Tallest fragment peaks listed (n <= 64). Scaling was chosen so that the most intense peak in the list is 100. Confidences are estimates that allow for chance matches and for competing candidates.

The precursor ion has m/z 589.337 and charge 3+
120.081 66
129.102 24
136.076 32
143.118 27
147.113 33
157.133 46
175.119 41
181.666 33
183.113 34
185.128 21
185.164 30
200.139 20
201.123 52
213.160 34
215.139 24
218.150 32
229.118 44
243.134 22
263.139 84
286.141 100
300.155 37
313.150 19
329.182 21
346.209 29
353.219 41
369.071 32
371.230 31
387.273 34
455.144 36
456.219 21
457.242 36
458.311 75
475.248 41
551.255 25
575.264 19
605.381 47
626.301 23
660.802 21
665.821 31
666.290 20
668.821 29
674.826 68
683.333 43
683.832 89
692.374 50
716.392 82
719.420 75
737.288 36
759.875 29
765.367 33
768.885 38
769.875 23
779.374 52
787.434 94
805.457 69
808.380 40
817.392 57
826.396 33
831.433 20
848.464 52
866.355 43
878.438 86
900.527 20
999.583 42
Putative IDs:
1. IAVVHN[+0.9840]GIIENFAVLR, highly likely, 90%
Mods: deamidation on N6; Share of listed intensity explained: 27%; Backbone bonds with an ion: 9 of 15; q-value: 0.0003; From protein: Glutamine--fructose-6-phosphate aminotransferase [isomerizing] (glmS, P9WN49); Taxon: Mycobacterium tuberculosis; Observed mass: 1764.989 Da; Residues the ladder does not order: I1-A2, V3-G7, V14-L15
Peak labels:
| m/z | ion |
|---|---|
| 175.119 | y1 |
| 387.273 | y3 |
| 458.311 | y4 |
| 605.381 | y5 |
| 719.420 | y6 |
| 848.464 | y7 |
| 185.128 | b2 |
| 692.374 | b7 |
| 805.457 | b8 |
| 831.433 | y7-NH3 |
| 900.527 | b9-H2O |
| 157.133 | a2 |
| 286.141 | internal N[+0.9840]GI |
| 120.081 | Imm-F |

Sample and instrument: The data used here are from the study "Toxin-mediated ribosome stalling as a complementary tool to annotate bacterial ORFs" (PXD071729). Organism: Mycobacterium tuberculosis H37Rv. Proteins were subjected to digestion with trypsin. Source instrument: Orbitrap Eclipse.